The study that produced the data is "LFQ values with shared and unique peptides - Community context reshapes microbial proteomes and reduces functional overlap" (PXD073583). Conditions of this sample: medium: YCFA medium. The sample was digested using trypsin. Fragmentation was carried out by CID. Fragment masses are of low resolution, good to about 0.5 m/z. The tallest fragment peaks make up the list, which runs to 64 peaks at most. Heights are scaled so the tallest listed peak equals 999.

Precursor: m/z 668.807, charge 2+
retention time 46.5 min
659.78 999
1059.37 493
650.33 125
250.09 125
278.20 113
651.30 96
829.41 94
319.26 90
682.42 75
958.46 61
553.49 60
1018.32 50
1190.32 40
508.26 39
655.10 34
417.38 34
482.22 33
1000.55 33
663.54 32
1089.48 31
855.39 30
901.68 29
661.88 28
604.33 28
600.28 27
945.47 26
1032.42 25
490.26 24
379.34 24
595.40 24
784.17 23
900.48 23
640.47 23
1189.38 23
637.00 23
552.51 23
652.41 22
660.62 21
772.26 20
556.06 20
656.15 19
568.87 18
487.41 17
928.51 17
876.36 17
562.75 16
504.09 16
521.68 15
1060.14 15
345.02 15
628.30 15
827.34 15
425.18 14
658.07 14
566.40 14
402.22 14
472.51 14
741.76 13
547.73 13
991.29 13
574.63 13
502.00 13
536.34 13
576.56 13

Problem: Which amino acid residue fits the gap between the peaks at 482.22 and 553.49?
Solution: Peak-to-peak difference 71.27; matches alanine (A), residue mass 71.04.

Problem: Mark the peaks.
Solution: y3 = 319.26; y4 = 482.22; y5 = 553.49; y6 = 682.42; y7 = 829.41; y8 = 958.46; y9 = 1059.37; b2 = 278.20; b3 = 379.34; b4 = 508.26; b5 = 655.10; b6 = 784.17; b7 = 855.39; b8 = 1018.32; b9 = 1089.48; b10 = 1190.32; b4-H2O = 490.26; b8-H2O = 1000.55; a2 = 250.09; precursor-H2O 2+ = 659.78; b5 M+1 = 656.15

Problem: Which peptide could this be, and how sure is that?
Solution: NYTEFEAYATK
Estimated probability: 99%

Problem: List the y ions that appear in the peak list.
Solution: y3, y4, y5, y6, y7, y8 and y9.

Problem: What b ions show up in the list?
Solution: b2, b3, b4, b5, b6, b7, b8, b9 and b10.